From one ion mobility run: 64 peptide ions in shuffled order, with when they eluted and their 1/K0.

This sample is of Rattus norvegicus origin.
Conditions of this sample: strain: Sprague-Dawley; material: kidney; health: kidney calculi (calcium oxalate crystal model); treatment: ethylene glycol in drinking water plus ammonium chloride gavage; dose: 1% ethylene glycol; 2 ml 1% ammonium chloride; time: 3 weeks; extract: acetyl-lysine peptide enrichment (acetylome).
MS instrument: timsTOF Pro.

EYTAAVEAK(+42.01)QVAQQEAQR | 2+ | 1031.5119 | 32.7 min | 1.229
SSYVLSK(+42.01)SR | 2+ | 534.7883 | 18.0 min | 0.880
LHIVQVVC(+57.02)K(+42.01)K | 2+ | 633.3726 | 24.0 min | 0.977
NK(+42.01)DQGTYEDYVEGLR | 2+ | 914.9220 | 34.5 min | 1.123
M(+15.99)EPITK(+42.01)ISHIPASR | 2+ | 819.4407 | 26.8 min | 1.077
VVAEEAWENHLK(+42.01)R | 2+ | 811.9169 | 25.9 min | 1.127
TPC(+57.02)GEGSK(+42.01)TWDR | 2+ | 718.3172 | 15.2 min | 0.960
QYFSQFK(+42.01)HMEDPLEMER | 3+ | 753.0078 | 45.7 min | 0.922
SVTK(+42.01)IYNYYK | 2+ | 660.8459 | 29.3 min | 0.981
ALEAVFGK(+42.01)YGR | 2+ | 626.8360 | 38.3 min | 0.965
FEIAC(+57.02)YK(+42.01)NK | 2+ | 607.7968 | 27.2 min | 0.933
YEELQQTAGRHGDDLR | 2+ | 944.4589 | 27.3 min | 1.165
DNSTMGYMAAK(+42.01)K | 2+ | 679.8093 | 22.4 min | 0.965
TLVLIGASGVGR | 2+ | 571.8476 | 37.1 min | 0.894
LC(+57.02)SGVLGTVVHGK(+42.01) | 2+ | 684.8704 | 35.8 min | 1.004
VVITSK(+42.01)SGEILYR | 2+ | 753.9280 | 35.0 min | 1.053
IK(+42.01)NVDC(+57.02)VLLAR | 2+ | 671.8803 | 37.9 min | 0.985
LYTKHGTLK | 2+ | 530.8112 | 7.2 min | 0.903
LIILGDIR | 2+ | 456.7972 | 35.0 min | 0.858
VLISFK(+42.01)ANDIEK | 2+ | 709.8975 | 40.6 min | 1.031
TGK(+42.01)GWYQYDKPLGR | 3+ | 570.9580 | 28.3 min | 0.803
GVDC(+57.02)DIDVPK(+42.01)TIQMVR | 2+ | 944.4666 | 44.0 min | 1.144
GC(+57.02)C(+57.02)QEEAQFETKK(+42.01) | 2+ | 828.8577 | 15.2 min | 1.058
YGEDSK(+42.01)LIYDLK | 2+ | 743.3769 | 40.0 min | 1.041
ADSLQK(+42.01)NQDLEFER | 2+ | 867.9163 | 28.6 min | 1.093
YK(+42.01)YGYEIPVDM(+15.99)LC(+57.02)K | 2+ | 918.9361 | 41.5 min | 1.139
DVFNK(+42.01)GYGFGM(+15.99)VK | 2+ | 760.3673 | 40.3 min | 1.030
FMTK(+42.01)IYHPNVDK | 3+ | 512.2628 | 26.1 min | 0.830
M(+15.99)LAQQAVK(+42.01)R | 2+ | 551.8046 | 10.7 min | 0.877
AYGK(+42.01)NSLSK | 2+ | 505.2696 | 11.5 min | 0.861
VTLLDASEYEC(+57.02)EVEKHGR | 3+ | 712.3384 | 32.6 min | 0.962
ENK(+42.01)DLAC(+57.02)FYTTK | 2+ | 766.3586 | 32.5 min | 1.025
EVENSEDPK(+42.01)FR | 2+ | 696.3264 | 16.6 min | 0.977
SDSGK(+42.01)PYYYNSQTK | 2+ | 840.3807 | 17.2 min | 1.063
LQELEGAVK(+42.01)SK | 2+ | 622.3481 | 20.4 min | 0.965
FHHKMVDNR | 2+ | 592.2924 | 6.6 min | 0.933
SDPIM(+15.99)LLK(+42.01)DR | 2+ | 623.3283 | 40.5 min | 0.950
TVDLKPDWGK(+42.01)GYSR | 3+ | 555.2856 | 29.8 min | 0.822
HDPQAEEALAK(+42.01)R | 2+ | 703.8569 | 13.4 min | 0.986
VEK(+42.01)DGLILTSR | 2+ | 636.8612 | 32.2 min | 0.968
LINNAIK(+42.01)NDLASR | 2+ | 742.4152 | 33.6 min | 1.041
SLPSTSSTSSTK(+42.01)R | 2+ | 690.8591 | 10.1 min | 0.975
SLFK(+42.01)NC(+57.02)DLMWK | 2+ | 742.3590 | 46.7 min | 1.017
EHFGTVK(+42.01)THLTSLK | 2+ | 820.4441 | 24.0 min | 1.104
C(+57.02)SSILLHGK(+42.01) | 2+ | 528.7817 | 25.0 min | 0.909
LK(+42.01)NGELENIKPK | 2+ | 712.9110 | 18.4 min | 1.056
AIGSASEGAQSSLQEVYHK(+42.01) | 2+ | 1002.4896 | 31.0 min | 1.177
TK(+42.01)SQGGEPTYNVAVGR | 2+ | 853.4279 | 19.8 min | 1.069
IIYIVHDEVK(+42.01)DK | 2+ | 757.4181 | 26.9 min | 1.091
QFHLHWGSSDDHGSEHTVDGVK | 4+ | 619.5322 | 19.3 min | 0.892
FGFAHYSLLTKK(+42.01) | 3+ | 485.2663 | 38.6 min | 0.775
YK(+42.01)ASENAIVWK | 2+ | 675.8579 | 30.1 min | 0.975
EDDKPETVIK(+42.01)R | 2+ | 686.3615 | 13.3 min | 0.978
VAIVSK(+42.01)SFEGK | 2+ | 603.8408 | 28.7 min | 0.946
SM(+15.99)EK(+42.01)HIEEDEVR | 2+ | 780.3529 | 11.3 min | 1.076
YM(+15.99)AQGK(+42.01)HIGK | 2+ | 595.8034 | 8.4 min | 0.930
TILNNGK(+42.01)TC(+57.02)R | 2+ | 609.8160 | 13.9 min | 0.930
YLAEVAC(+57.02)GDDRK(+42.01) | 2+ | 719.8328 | 20.8 min | 0.990
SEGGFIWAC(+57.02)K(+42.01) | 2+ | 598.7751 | 48.0 min | 0.916
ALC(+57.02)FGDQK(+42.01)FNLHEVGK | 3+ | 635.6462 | 39.2 min | 0.889
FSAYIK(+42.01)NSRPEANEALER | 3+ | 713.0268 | 26.4 min | 0.898
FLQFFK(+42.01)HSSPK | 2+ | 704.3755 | 35.4 min | 1.064
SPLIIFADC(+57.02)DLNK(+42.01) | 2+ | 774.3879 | 53.6 min | 1.055
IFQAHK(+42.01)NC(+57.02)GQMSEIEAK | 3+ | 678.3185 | 21.0 min | 0.896